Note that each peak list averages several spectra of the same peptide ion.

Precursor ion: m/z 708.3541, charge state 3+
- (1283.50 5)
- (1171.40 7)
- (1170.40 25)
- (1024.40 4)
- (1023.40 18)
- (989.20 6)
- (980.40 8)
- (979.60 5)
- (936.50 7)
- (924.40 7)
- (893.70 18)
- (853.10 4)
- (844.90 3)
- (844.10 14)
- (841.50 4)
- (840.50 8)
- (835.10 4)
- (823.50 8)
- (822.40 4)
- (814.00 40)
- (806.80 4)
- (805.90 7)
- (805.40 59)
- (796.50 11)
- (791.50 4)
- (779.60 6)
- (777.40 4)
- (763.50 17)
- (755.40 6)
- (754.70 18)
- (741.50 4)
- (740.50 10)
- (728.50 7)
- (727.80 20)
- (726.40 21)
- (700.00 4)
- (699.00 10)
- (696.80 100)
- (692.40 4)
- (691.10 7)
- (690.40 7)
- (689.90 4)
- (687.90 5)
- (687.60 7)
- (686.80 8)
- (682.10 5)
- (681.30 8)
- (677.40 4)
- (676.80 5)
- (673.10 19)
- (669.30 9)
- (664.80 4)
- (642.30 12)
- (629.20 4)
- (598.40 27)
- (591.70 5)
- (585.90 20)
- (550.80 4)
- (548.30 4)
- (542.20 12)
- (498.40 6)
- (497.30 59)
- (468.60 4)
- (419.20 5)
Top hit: YGVVENDFVM(+15.99)LNGATPGPVK (confidence 0.99)
PTMs: oxidation on M10
Calculated monoisotopic mass: 2122.0405 Da
Matched intensity: 50%
Cleavages seen: 12 of 19
Assignments: 419.20 b4+, 497.30 y5+, 498.40 y5+ isotope, 548.30 b5+, 550.80 y11++, 585.90 b10++, 598.40 y6+, 642.30 b11++, 669.30 y7+, 726.40 y8+, 727.80 b13++, 763.50 b14++, 777.40 b7+, 814.00 b15++, 822.40 y9-H2O+, 823.50 y9-NH3+, 840.50 y9+, 841.50 y9+ isotope, 844.10 y16-H2O++, 853.10 y16++, 893.70 y17-H2O++, 924.40 b8+, 989.20 b19++, 1023.40 b9+, 1024.40 b9+ isotope, 1170.40 b10+, 1171.40 b10+ isotope, 1283.50 b11+

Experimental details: The sample was taken from Schizosaccharomyces pombe. How were the ions fragmented? By CID. Fragment masses are of low resolution, good to about 0.5 m/z.